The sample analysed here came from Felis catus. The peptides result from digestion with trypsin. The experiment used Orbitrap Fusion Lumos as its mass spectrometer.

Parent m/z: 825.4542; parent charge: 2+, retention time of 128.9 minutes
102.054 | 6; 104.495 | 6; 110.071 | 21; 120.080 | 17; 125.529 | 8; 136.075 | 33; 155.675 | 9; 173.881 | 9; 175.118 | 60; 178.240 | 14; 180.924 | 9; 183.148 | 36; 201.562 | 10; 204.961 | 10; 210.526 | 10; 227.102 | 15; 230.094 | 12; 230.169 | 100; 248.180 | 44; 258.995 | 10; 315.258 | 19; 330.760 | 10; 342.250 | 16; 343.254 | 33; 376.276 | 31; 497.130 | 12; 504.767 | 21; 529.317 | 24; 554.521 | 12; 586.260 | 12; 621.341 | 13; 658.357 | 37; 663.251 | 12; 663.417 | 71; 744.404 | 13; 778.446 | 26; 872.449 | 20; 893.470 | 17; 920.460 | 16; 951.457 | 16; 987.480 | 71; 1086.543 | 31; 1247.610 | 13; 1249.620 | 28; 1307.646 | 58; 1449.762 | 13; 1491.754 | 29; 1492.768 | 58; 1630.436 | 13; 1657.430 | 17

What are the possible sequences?
  (tmt)-LGEEVDDVYLIR - 0.99

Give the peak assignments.
- y1, 175.118
- y5, 663.417
- y6, 778.446
- y7, 893.470
- y11, 1307.646
- b1, 343.254
- b3, 529.317
- b4, 658.357
- b6, 872.449
- b7, 987.480
- b8, 1086.543
- b9, 1249.620
- a1, 315.258
- E immonium, 102.054
- Y immonium, 136.075
- whole tag, 230.169